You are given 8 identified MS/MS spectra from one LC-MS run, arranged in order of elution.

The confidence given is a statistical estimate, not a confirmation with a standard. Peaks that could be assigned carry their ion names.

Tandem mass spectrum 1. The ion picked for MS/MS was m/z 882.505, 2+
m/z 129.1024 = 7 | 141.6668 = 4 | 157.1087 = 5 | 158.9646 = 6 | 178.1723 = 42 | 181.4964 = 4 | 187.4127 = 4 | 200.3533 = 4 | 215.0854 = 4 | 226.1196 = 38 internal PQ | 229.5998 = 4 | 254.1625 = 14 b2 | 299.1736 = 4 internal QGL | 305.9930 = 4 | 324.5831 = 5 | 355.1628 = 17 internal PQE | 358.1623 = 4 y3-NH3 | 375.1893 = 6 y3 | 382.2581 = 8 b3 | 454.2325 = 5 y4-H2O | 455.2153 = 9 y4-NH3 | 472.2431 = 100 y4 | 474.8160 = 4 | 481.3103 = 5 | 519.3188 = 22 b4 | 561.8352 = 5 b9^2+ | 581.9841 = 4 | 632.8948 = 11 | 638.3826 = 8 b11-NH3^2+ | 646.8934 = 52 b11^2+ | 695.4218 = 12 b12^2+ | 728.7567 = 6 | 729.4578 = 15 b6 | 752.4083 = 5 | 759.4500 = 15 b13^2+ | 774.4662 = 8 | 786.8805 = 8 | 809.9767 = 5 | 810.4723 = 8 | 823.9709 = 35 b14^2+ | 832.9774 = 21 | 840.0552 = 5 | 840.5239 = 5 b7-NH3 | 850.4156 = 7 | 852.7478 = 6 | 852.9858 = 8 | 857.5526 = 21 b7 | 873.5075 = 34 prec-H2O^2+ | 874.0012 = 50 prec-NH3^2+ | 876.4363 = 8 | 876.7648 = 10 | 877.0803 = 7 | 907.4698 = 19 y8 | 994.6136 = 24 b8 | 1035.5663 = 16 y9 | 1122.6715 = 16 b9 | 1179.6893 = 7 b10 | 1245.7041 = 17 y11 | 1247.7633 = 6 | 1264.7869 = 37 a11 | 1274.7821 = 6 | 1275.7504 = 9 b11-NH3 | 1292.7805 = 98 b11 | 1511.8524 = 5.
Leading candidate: RPKHPIKHQGLPQEV (prob. 0.99)
Modifications: none; Elemental formula: C79H130N26O20; Backbone bonds with an ion: 12 of 14; Species: Bos taurus

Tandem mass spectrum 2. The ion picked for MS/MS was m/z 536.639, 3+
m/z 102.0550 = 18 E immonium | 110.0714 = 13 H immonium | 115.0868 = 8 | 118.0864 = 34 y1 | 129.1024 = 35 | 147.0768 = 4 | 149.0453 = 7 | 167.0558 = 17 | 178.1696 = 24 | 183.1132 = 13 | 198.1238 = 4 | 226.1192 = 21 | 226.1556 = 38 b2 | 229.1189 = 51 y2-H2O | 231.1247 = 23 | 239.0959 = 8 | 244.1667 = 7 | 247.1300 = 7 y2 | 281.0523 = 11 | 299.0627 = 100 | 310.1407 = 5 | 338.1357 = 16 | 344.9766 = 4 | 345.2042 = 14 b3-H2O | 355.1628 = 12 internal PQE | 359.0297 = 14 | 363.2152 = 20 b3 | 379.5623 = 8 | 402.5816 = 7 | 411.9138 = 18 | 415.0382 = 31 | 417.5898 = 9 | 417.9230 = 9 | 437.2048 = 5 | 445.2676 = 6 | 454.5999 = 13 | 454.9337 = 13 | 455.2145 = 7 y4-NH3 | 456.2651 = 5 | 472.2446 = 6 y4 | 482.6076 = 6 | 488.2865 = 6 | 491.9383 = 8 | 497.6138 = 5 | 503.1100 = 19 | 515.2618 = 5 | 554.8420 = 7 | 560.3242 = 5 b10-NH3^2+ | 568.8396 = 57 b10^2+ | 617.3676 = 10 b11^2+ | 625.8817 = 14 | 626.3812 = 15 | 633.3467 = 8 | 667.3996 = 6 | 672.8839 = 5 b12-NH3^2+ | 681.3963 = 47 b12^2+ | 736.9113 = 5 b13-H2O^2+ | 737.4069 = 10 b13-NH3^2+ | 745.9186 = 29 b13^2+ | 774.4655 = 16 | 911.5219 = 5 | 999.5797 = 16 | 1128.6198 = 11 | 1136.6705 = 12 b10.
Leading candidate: PKHPIKHQGLPQEV (prob. 0.90)
Modifications: none; Elemental formula: C73H118N22O19; Backbone bonds with an ion: 6 of 13; Species: Bos taurus

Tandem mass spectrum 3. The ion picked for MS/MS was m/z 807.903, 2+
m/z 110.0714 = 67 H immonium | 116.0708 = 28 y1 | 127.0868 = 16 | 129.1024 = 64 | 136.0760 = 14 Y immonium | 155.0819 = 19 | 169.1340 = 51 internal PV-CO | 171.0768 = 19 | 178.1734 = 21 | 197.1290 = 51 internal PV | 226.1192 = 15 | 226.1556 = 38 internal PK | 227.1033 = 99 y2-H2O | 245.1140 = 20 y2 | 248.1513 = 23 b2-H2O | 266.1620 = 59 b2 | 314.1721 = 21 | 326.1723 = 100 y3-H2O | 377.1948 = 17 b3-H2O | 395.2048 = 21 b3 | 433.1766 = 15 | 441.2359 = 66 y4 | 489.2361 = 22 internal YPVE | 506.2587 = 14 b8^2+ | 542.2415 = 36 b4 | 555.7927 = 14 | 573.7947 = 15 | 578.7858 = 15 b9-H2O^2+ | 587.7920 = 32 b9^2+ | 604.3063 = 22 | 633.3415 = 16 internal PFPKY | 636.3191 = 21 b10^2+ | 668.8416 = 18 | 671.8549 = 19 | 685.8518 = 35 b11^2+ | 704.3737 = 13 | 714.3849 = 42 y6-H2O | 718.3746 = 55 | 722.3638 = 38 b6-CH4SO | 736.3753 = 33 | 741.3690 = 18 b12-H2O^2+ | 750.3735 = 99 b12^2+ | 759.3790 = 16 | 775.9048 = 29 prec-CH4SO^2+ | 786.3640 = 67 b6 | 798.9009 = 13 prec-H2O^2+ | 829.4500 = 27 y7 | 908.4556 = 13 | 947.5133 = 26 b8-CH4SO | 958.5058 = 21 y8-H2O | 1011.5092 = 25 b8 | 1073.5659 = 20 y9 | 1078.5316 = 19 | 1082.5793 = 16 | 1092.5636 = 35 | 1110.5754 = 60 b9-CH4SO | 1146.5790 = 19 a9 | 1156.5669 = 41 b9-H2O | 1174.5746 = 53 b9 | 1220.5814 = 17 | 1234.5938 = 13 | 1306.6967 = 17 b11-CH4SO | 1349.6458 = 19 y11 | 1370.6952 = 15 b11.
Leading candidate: HKEM[Oxidation]PFPKYPVEP (prob. 0.99)
Modifications: oxidation on M4; Elemental formula: C76H111N17O20S; Backbone bonds with an ion: 9 of 12; Species: Bos taurus

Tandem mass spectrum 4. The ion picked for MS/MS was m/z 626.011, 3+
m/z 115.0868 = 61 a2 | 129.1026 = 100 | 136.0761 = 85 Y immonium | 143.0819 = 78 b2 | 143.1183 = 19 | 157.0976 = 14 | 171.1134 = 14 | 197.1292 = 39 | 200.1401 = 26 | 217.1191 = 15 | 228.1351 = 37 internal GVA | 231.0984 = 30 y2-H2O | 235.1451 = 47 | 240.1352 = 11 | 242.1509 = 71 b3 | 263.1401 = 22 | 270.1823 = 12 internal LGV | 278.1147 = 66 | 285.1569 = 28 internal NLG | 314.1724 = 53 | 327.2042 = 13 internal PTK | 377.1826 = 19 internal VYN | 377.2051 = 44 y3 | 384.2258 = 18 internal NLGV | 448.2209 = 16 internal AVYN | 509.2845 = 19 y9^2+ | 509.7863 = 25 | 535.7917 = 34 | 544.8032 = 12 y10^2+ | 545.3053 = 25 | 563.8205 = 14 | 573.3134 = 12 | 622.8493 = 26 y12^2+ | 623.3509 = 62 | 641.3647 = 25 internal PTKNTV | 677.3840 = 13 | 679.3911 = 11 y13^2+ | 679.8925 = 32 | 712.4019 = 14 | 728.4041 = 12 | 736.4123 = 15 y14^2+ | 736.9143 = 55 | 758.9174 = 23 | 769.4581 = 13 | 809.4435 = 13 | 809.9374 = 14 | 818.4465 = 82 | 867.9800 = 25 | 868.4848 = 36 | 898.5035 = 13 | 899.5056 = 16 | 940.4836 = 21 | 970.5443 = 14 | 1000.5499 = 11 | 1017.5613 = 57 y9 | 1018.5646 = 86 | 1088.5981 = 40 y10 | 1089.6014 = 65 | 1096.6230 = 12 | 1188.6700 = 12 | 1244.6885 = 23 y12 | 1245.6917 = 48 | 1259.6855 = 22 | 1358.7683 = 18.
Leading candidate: AAVYNLGVAPTKNTVKET (prob. 0.90)
Modifications: none; Elemental formula: C83H138N22O27; Backbone bonds with an ion: 8 of 17; Species: Faecalibacterium duncaniae

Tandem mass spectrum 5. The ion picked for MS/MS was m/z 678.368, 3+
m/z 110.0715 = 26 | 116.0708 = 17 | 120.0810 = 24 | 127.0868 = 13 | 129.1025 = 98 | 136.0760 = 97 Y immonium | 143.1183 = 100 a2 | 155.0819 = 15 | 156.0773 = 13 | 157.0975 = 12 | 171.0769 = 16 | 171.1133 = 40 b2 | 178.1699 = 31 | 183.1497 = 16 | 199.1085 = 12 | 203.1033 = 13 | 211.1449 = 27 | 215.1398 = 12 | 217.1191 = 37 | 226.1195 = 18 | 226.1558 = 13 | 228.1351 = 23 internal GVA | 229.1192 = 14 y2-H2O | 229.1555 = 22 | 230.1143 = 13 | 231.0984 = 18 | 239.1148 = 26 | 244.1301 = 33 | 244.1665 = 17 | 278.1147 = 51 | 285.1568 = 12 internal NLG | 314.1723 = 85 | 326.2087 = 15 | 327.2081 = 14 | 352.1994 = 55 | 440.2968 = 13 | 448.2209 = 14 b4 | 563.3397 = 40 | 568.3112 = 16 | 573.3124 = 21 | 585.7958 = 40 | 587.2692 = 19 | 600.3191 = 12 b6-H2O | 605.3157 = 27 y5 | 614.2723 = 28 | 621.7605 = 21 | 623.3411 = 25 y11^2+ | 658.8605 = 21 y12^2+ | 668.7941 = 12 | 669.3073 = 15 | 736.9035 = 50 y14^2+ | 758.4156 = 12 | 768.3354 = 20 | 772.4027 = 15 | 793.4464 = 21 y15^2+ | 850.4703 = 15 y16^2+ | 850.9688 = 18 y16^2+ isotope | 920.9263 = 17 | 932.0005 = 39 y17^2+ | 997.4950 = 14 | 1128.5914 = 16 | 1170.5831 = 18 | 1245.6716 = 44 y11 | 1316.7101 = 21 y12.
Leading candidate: AVYNLGVAPTKNTVKETEV (prob. 0.90)
Modifications: none; Elemental formula: C90H149N23O30; Backbone bonds with an ion: 7 of 18; Species: Faecalibacterium duncaniae

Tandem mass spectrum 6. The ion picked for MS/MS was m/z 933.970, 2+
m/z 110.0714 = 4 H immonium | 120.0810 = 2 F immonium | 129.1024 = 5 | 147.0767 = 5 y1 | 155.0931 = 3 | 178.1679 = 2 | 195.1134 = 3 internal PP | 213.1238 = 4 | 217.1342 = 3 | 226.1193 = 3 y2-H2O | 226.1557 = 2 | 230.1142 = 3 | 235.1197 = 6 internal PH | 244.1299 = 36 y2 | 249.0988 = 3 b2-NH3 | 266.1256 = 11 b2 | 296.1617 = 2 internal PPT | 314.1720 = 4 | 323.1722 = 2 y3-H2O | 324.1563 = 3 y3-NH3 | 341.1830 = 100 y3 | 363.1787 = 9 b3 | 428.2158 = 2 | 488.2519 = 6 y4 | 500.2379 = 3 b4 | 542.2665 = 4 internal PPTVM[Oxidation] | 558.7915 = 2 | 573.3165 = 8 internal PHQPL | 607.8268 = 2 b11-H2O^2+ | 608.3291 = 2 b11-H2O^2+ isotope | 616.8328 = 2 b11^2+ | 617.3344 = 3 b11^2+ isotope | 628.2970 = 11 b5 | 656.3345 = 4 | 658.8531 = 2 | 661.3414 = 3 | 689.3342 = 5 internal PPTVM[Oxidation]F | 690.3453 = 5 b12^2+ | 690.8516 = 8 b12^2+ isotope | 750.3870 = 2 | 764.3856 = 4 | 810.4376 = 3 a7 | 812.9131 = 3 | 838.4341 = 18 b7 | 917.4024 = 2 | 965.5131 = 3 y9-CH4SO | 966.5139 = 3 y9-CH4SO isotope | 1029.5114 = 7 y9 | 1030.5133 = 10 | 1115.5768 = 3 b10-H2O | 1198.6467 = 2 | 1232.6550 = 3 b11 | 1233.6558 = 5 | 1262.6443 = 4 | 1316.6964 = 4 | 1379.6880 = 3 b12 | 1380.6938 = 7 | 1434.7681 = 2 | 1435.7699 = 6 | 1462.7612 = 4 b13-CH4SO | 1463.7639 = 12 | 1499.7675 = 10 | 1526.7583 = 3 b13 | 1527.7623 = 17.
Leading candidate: HQPHQPLPPTVM[Oxidation]FPPQ (prob. 0.99)
Modifications: oxidation on M12; Elemental formula: C86H127N23O22S; Backbone bonds with an ion: 10 of 15; Species: Bos taurus

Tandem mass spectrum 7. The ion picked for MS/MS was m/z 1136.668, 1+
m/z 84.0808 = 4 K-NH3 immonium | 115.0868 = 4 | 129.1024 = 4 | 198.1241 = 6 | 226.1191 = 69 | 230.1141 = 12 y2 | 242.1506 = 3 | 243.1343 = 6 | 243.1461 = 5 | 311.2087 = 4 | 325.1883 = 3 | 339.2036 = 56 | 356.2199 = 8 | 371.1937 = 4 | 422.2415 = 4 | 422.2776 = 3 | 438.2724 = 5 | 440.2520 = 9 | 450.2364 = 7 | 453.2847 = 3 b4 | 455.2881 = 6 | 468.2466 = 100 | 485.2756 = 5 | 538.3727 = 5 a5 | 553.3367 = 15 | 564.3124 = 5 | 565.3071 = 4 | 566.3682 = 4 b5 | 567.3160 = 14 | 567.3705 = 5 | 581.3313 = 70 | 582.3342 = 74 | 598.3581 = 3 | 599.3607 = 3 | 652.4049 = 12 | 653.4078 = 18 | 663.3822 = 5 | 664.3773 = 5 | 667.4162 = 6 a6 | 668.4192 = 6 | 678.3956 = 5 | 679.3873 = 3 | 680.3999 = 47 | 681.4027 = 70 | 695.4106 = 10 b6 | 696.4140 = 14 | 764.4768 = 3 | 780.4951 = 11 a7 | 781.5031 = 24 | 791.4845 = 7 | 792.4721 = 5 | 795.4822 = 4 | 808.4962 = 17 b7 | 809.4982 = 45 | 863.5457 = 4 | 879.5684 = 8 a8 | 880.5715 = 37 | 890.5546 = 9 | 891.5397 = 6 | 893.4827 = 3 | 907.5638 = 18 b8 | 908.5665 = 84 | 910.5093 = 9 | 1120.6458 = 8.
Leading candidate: KVPQLEIVPN (prob. 0.90)
Modifications: none; Elemental formula: C52H89N13O15; Backbone bonds with an ion: 5 of 9; Species: Bos taurus

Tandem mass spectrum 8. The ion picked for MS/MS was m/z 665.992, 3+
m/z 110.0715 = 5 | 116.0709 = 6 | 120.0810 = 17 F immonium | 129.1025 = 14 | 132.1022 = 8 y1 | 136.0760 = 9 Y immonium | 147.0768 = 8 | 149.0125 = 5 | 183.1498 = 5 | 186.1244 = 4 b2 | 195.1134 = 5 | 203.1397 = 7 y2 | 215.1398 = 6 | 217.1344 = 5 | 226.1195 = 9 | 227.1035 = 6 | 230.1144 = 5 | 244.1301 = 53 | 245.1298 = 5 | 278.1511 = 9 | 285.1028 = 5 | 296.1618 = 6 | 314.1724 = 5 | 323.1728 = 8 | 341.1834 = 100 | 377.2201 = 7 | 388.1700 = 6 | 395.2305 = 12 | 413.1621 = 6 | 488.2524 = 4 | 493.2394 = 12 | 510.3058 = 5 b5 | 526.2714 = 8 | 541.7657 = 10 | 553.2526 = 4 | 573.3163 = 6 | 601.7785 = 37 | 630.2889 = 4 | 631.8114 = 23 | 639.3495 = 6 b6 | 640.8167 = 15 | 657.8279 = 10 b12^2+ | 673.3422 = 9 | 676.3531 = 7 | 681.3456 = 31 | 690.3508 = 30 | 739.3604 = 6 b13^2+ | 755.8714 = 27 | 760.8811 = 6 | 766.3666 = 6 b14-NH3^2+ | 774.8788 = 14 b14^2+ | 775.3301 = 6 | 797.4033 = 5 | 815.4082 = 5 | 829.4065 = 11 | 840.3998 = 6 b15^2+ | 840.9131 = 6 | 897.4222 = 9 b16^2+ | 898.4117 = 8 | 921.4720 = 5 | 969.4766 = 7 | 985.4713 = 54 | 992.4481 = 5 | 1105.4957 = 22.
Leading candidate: KGNPIEKNNFGDYAMNAL (prob. 0.90)
Modifications: none; Elemental formula: C87H134N24O28S; Backbone bonds with an ion: 9 of 17; Species: Faecalibacterium duncaniae

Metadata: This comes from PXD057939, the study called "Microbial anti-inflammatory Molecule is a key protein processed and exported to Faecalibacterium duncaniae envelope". The sample material stems from Faecalibacterium duncaniae. The study characterises the localisation and processing of the anti-inflammatory protein MAM in Faecalibacterium duncaniae A2-165. Culture supernatant peptides were sampled across growth (6, 9, 18, 25 h; four replicate cultures), and envelope and cytoplasmic fractions and a LiCl surface extract were profiled by proteomics. The sample: strain: A2-165; medium: BHIS-GAC (brain heart infusion, yeast extract, glucose, acetate, cysteine); material: culture supernatant; extract: Oasis HLB solid-phase extraction, 10 kDa filtrate (peptides); time: 25 h (late stationary phase). The workflow contained no protease digestion step. The instrument in this experiment was Orbitrap Fusion Lumos; ions were fragmented by HCD.